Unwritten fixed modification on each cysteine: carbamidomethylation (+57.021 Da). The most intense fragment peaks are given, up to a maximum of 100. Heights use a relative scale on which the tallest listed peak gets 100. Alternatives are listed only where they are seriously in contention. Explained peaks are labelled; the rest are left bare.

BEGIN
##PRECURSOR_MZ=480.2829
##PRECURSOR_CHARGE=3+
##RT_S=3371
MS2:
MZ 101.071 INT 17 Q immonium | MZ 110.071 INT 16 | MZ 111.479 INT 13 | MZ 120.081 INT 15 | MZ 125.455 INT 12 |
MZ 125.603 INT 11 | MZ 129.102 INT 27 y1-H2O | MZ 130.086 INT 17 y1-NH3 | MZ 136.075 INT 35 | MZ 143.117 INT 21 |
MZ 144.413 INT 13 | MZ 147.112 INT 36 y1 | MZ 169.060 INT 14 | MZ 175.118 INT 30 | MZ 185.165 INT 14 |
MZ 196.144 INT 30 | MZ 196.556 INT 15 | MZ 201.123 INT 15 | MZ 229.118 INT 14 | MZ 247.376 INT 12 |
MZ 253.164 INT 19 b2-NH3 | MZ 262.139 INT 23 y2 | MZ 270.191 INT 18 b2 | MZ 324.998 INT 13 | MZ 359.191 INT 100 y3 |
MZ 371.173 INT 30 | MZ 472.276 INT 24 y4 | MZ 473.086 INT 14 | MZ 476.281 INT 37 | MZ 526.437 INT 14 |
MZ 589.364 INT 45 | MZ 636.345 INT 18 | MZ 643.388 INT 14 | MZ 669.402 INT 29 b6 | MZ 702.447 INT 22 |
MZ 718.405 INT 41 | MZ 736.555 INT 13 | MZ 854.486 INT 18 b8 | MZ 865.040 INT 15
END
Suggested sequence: IRITQGQGLLPDK
Confidence: very high, 99%
Modifications: none
Formula: C63H111N19O19
Calculated monoisotopic mass: 1437.8304 Da
Explained intensity: 37%
Cleavages seen: 7 of 12
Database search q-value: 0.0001
Precursor neutral mass: 1437.827 Da
Stretches of unproven order: I1-R2, I3-G6, Q7-G8

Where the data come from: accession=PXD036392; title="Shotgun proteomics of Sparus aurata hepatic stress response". The specimen is from Sparus aurata. Label-free shotgun proteomics of gilthead seabream liver to characterise the hepatic stress response. Three separate trials (overcrowding, repeated net handling with air exposure, and hypoxia) each compared a control group with a challenged group in triplicate tanks, with two fish sampled per tank. Sample conditions: material: liver; trial: overcrowding; time: 54 days. Digestion enzyme: trypsin. Which instrument? Q Exactive.